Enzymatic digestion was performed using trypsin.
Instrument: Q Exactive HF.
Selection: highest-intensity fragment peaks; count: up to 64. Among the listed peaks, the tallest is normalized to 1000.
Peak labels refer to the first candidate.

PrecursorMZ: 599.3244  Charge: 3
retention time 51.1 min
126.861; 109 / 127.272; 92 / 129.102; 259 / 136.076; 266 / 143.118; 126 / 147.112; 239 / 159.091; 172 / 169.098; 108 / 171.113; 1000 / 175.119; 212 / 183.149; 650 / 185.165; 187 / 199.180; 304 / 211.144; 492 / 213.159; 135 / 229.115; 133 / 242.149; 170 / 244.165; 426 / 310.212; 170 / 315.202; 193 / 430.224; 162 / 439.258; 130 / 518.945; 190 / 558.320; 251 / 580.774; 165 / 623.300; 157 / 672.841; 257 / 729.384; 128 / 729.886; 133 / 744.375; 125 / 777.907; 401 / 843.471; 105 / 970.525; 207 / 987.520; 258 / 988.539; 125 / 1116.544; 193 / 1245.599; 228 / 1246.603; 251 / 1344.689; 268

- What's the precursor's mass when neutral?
  1794.951 Da, i.e. (m/z − 1.00728) × 3.

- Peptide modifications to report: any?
  No reportable modification.

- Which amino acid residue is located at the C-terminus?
  K (lysine).

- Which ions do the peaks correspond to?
  147.112 → y1 +K
244.165 → y2 +P
315.202 → y3 +A
430.224 → y4 +D
558.320 → y5 +K
843.471 → y7 +WV
987.520 → y9 +GS
1245.599 → y11 +EE
623.300 → y11²⁺
1344.689 → y12 +V
672.841 → y12²⁺
729.384 → y13²⁺ +L
777.907 → y14²⁺ +P
518.945 → y14³⁺
171.113 → b2 +IG
242.149 → b3 +A
129.102 → y1-H2O
143.118 → a2
169.098 → int AP
183.149 → int PL-CO
185.165 → int LV-CO
211.144 → int PL
213.159 → int LV
229.115 → int VE
310.212 → int PLV
159.091 → imm W
729.886 → y13²⁺ 13C
1246.603 → y11 13C

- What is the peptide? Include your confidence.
  IGAPLVEEGSWVKDAPK
Probability: 99%